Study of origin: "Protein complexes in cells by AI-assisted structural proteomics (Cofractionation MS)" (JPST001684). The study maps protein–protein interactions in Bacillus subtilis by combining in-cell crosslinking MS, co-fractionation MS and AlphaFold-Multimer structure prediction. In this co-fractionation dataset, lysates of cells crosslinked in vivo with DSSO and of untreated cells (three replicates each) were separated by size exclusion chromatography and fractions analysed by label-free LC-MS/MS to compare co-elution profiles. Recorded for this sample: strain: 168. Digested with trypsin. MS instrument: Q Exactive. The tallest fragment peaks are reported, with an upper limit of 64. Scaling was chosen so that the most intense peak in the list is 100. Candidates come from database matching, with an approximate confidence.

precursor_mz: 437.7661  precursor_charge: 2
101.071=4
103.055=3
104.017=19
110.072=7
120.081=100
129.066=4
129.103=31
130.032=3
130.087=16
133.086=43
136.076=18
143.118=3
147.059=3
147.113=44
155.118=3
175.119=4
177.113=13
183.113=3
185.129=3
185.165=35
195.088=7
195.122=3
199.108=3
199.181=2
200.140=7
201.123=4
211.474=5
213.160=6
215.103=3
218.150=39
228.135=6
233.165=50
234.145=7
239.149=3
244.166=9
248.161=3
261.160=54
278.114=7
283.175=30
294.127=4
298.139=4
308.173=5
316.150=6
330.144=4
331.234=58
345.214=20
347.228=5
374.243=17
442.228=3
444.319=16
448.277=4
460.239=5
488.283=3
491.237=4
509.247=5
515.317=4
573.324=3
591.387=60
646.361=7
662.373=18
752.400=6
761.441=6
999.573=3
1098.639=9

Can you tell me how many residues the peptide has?
It has 8 residues.

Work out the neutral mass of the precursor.
873.518 Da, obtained as 2 × (m/z − 1.00728).

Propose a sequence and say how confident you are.
IVDVTLSK
Confidence: 0.99

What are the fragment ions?
147.113,y1
234.145,y2
347.228,y3
448.277,y4
662.373,y6
761.441,y7
213.160,b2
129.103,y1-H2O
130.087,y1-NH3
185.165,a2

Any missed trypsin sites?
It has none.

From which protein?
Porphobilinogen deaminase (hemC, P16616), residues 47 to 54.

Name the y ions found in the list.
y1, y2, y3, y4, y6 and y7.